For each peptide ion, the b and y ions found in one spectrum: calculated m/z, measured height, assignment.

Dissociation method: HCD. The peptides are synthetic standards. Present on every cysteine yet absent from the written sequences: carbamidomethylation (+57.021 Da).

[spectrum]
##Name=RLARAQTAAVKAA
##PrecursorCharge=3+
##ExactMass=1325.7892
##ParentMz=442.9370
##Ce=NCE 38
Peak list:
145.097 [1] <y3++>
161.092 [22] <y2>
249.169 [3] <b4++>
270.192 [1] <b2>
284.688 [1] <b5++>
289.187 [4] <y3>
341.230 [1] <b3>
348.717 [2] <b6++>
399.241 [7] <b7++>
434.759 [28] <b8++>
470.278 [100] <b9++>
519.812 [37] <b10++>
568.368 [2] <b5>
583.859 [25] <b11++>
868.511 [1] <b8>
939.548 [6] <b9>
1038.617 [1] <b10>

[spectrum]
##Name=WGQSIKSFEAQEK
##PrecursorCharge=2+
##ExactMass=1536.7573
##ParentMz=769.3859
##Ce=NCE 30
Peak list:
147.113 [37] <y1>
244.108 [14] <b2>
276.155 [36] <y2>
372.167 [32] <b3>
404.214 [13] <y3>
459.199 [17] <b4>
475.251 [42] <y4>
483.748 [5] <y8++>
572.283 [13] <b5>
583.806 [12] <y10++>
604.294 [18] <y5>
631.812 [4] <b11++>
647.836 [30] <y11++>
676.346 [86] <y12++>
700.378 [9] <b6>
751.362 [41] <y6>
787.410 [11] <b7>
838.394 [87] <y7>
934.478 [10] <b8>
966.489 [100] <y8>
1063.521 [25] <b9>
1079.573 [34] <y9>
1134.558 [16] <b10>
1166.605 [53] <y10>
1262.616 [20] <b11>
1294.664 [6] <y11>
1351.685 [8] <y12>
1391.659 [15] <b12>

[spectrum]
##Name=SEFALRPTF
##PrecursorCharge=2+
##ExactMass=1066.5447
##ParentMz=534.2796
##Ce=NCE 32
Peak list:
166.086 [38] <y1>
217.082 [64] <b2>
267.134 [3] <y2>
364.150 [14] <b3>
364.187 [12] <y3>
426.242 [4] <y7++>
435.187 [5] <b4>
520.288 [24] <y4>
633.372 [60] <y5>
704.409 [83] <y6>
851.477 [100] <y7>
902.473 [5] <b8>

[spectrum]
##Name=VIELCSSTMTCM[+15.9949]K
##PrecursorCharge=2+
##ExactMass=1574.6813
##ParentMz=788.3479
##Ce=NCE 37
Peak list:
147.113 [5] <y1>
213.160 [100] <b2>
294.148 [19] <y2>
342.202 [53] <b3>
454.179 [28] <y3>
455.286 [5] <b4>
555.227 [30] <y4>
561.208 [1] <y9++>
686.267 [13] <y5>
787.315 [13] <y6>
874.347 [15] <y7>
961.379 [26] <y8>
1121.409 [16] <y9>
1234.493 [6] <y10>
1282.548 [2] <b11>
1363.536 [4] <y11>

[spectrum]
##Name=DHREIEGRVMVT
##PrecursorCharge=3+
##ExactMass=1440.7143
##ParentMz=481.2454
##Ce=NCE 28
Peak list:
110.071 [3] <imm(H)>
120.066 [54] <y1>
219.134 [7] <y2>
253.093 [6] <b2>
269.622 [6] <b4++>
326.164 [9] <b5++>
390.685 [9] <b6++>
419.196 [1] <b7++>
452.750 [1] <y8++>
497.247 [4] <b8++>
546.781 [11] <b9++>
595.322 [16] <y10++>
612.301 [100] <b10++>
651.321 [2] <b5>
661.835 [86] <b11++>
663.851 [2] <y11++>
780.363 [1] <b6>
791.408 [10] <y7>
904.492 [1] <y8>

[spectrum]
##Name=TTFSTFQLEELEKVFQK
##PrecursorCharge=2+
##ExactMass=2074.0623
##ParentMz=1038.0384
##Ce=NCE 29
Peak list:
147.113 [30] <y1>
203.103 [13] <b2>
275.171 [42] <y2>
350.171 [12] <b3>
422.240 [100] <y3>
437.203 [21] <b4>
521.308 [38] <y4>
649.403 [49] <y5>
685.319 [13] <b6>
769.417 [15] <y12++>
778.446 [29] <y6>
819.940 [17] <y13++>
863.457 [55] <y14++>
891.530 [19] <y7>
926.462 [19] <b8>
936.991 [79] <y15++>
987.515 [21] <y16++>
1020.572 [86] <y8>
1149.615 [95] <y9>
1184.547 [15] <b10>
1262.699 [91] <y10>
1297.631 [14] <b11>
1390.758 [63] <y11>
1537.826 [38] <y12>
1638.874 [28] <y13>
1653.837 [29] <b14>

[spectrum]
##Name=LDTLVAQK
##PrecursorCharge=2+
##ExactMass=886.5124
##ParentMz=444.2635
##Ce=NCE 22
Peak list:
147.113 [15] <y1>
229.118 [65] <b2>
275.171 [4] <y2>
330.166 [17] <b3>
330.208 [9] <y6++>
346.208 [23] <y3>
443.250 [6] <b4>
445.277 [44] <y4>
558.361 [25] <y5>
659.409 [100] <y6>
774.436 [48] <y7>